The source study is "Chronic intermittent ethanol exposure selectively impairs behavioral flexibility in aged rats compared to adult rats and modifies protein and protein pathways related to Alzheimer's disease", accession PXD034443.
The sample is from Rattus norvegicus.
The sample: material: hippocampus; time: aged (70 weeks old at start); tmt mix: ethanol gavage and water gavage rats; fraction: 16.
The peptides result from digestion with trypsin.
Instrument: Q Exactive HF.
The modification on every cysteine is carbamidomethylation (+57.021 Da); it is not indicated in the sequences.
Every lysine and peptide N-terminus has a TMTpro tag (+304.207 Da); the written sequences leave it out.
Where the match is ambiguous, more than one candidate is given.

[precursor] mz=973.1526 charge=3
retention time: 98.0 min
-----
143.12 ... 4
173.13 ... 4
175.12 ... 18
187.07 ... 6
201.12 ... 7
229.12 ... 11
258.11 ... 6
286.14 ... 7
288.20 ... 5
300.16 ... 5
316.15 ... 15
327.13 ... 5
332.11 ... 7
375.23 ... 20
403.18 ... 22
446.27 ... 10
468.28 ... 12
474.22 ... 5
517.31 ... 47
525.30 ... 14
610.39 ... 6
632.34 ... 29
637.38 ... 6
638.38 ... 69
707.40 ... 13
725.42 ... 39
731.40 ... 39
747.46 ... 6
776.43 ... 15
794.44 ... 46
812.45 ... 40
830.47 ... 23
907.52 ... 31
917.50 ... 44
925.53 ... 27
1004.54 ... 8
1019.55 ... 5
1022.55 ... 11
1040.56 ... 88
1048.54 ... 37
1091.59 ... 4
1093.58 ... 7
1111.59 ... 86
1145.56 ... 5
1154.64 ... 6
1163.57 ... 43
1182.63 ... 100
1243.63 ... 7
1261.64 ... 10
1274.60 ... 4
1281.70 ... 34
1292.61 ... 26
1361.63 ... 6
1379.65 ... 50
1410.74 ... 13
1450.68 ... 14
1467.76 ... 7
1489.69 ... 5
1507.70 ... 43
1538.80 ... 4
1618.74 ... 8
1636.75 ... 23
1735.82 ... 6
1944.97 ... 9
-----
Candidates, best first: {"YGISSLDAAVEGASEDMSVVDAASLR": "99%"}
Share of listed intensity explained: 94%; Residues the ladder does not order: none
Assignments:
173.13 → int(IS-CO)
175.12 → y1
187.07 → int(DA)
201.12 → int(IS)
229.12 → int(LD)
258.11 → int(DAA)
286.14 → int(VEG)
288.20 → y2
300.16 → int(LDA)
316.15 → int(SLD)
332.11 → int(SED)
375.23 → y3
403.18 → int(SSLD)
446.27 → y4
468.28 → b1
517.31 → y5
525.30 → b2
610.39 → a3
632.34 → y6
638.38 → b3
707.40 → b4-H2O
725.42 → b4
731.40 → y7
794.44 → b5-H2O
812.45 → b5
830.47 → y8
907.52 → b6-H2O
917.50 → y9
925.53 → b6
1022.55 → b7-H2O
1040.56 → b7
1048.54 → y10
1093.58 → b8-H2O
1111.59 → b8
1145.56 → y11-H2O
1154.64 → a9
1163.57 → y11
1182.63 → b9
1274.60 → y12-H2O
1281.70 → b10
1292.61 → y12
1361.63 → y13-H2O
1379.65 → y13
1410.74 → b11
1450.68 → y14
1467.76 → b12
1489.69 → y15-H2O
1507.70 → y15
1538.80 → b13
1618.74 → y16-H2O
1636.75 → y16
1735.82 → y17